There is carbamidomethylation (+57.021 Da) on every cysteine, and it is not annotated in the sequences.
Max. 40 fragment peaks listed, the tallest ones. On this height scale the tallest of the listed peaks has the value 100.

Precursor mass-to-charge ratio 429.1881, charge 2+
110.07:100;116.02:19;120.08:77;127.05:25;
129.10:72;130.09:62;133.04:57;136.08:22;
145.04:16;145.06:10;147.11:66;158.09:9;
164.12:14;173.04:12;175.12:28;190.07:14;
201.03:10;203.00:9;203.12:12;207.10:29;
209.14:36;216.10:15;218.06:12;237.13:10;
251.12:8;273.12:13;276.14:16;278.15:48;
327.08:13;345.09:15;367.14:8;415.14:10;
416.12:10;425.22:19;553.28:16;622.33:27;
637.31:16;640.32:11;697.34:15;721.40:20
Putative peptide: CGSGAFMK
Confidence in the match: 0.99
Modified residues: only the fixed ones
Formula: C35H56N10O11S2
Theoretical neutral mass: 856.3571 Da
Precursor error: +5.2 ppm
Share of listed intensity explained: 56%
Protein: thymidine phosphorylase (HMPREF9195_00542, A0AA87TFQ6)
Location: 207-214
Order not fixed by the main ion series: G4-A5
Assigned peaks:
120.08 imm. F
129.10 y1-H2O
147.11 y1
130.09 y1-NH3
133.04 a1
278.15 y2
127.05 internal-GS-H2O
425.22 y3
276.14 internal-GAF
553.28 y5
216.10 internal-SGA
697.34 y7
190.07 a2
273.12 internal-GSGA
218.06 b2
640.32 y6
145.06 internal-GS
415.14 b5-H2O

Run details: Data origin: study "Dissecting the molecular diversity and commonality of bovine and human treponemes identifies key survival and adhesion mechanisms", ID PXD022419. Sample conditions: material: cell pellet. Proteolytic enzyme: trypsin. Acquisition instrument: Q Exactive.